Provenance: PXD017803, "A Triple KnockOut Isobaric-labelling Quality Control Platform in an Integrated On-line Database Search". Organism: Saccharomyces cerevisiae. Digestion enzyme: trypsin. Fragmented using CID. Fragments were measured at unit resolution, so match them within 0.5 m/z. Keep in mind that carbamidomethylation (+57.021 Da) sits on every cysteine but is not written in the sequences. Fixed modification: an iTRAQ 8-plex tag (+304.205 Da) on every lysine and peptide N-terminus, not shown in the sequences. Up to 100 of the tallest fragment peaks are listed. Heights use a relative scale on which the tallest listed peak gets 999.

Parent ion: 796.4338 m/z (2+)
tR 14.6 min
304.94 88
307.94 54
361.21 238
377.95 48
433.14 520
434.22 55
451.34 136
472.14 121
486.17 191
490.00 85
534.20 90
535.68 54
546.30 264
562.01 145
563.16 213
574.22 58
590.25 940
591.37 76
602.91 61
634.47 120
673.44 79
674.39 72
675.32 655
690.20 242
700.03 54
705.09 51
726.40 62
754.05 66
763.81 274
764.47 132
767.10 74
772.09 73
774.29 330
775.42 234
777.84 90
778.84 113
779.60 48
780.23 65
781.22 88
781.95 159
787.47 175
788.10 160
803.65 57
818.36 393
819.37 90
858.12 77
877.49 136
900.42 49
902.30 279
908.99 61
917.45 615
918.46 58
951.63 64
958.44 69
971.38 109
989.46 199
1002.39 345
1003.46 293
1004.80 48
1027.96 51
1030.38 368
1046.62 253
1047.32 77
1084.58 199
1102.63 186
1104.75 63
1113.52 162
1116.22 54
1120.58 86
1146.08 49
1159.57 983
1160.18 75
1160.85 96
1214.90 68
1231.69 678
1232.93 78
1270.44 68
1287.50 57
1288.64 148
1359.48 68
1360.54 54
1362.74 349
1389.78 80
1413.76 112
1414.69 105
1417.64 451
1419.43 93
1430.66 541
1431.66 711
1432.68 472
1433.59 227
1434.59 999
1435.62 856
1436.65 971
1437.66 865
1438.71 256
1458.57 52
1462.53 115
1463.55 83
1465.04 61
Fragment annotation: 361.21 is y3, 433.14 is b1, 434.22 is b1 isotope, 472.14 is y4-H2O, 490.00 is y4, 546.30 is b2, 675.32 is b3, 690.20 is y6, 787.47 is parent-H2O²⁺, 900.42 is y8-NH3, 902.30 is b5, 917.45 is y8, 918.46 is y8 isotope, 971.38 is b6-H2O, 989.46 is b6, 1046.62 is y9, 1084.58 is b7-H2O, 1102.63 is b7, 1159.57 is y10, 1231.69 is b8, 1288.64 is b9, 1417.64 is b10
Likeliest peptide: QLENISLEGER
Confidence: confident
PTMs: only the fixed ones
Theoretical neutral mass: 1590.8520 Da
Precursor mass error: +0.7 ppm
Explained intensity: 31%
Cleavages seen: 9 of 10
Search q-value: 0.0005
Protein: 5'-3' exoribonuclease 1 (XRN1, P22147)
Neutral mass: 1590.853 Da